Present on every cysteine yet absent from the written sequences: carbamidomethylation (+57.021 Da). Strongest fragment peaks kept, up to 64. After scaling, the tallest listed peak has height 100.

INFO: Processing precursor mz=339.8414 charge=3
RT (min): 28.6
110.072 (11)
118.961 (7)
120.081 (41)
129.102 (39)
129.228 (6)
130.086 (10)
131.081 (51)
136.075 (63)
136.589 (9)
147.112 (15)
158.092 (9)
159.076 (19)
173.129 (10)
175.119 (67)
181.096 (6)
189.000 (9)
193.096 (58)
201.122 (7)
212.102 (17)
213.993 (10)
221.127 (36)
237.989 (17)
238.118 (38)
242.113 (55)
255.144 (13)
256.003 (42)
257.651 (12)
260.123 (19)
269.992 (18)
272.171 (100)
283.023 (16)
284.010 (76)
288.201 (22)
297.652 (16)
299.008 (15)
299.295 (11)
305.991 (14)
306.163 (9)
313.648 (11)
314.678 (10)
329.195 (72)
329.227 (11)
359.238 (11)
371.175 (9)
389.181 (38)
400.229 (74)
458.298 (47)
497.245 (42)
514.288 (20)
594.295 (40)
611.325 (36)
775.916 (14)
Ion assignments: 120.081 Imm-F, 131.081 a2, 136.589 y2++, 158.092 y1-NH3, 159.076 b2, 175.119 y1, 212.102 PN internal, 242.113 b3-H2O, 255.144 y2-NH3, 260.123 b3, 272.171 y2, 297.652 y6-NH3++, 306.163 y6++, 329.195 y3, 389.181 b4-H2O, 400.229 y4, 497.245 y5-NH3, 594.295 y6-NH3, 611.325 y6
Possible identities:
#1 SATFPNAGPR, secure
Modifications: none; Formula: C44H68N14O14; Calculated mass: 1016.5039 Da; Error: -1.5 ppm; Share of listed intensity explained: 51%; Bond coverage: 7 of 9; Order taken from the database: S1-A2, P5-N6

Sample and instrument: The sample material stems from Homo sapiens. The peptides come from proteins digested with trypsin. Fragmentation was done with HCD.